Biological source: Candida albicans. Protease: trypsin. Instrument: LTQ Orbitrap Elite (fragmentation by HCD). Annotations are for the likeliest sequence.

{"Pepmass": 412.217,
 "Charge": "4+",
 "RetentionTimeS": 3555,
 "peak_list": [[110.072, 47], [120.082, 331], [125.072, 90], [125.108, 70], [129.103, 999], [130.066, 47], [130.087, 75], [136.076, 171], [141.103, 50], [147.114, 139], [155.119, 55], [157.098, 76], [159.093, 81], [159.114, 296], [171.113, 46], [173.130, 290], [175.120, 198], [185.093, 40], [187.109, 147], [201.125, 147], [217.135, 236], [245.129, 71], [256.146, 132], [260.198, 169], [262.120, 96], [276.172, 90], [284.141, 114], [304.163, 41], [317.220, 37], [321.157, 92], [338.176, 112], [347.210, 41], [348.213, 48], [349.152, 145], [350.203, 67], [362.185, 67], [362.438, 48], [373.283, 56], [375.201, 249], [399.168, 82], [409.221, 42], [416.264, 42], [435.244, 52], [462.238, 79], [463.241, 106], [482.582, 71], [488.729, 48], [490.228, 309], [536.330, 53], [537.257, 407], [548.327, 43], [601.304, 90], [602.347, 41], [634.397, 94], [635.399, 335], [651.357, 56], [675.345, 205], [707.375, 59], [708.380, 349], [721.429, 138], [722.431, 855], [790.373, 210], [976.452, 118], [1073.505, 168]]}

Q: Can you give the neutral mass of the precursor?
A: 1644.839 Da, obtained as 4 × (m/z − 1.00728).

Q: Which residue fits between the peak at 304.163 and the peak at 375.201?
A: The gap amounts to 71.038; the matching residue is alanine (A) at residue mass 71.037.

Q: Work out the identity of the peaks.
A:
y9++: 537.257
Imm-F: 120.082
y4: 490.228
a2: 173.130
y3: 375.201
y7: 790.373
y6: 675.345
y1: 175.120
y9: 1073.505
b2: 201.125
y8: 976.452
y6++: 338.176
y10++: 601.304
internal-PWD: 399.168
Imm-W: 159.093
y12+++: 482.582
y12++++: 362.185
y8++: 488.729
y12++++ 13C: 362.438
y2: 304.163

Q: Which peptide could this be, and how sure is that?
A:
- LSPFKPWDGKDAER, probability 0.99